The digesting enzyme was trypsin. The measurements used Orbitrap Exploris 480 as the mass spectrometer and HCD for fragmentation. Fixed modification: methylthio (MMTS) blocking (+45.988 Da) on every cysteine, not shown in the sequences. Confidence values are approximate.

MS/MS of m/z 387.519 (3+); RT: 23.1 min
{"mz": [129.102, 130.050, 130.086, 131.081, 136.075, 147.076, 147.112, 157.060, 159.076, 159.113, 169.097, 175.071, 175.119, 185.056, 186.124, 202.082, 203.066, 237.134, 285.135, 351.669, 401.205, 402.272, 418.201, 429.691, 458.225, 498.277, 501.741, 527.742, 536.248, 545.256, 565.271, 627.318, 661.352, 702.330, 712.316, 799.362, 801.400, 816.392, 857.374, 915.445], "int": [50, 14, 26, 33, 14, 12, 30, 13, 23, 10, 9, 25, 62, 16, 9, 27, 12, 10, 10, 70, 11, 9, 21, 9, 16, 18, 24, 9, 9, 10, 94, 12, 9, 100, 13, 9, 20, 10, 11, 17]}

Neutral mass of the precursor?
1159.535 Da, which is the difference m/z − 1.00728 multiplied by 3.

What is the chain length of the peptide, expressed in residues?
Residue count: 10.

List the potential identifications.
ASSNVHFQDR
Match probability: 99%

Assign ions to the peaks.
702.330 = y5, 565.271 = y4, 351.669 = y5^2, 175.119 = y1, 131.081 = a2, 202.082 = int. SN, 175.071 = int. SS, 501.741 = y8^2, 159.076 = b2, 418.201 = y3, 801.400 = y6, 915.445 = y7, 458.225 = y7^2, 157.060 = int. SS-18, 147.076 = int. SS-28, 401.205 = y6^2, 545.256 = y9^2, 285.135 = int. HF, 237.134 = int. VH, 536.248 = y9-18^2

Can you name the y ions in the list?
y1, y3, y4, y5, y6, y7, y8 and y9.

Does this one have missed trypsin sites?
Count: 0.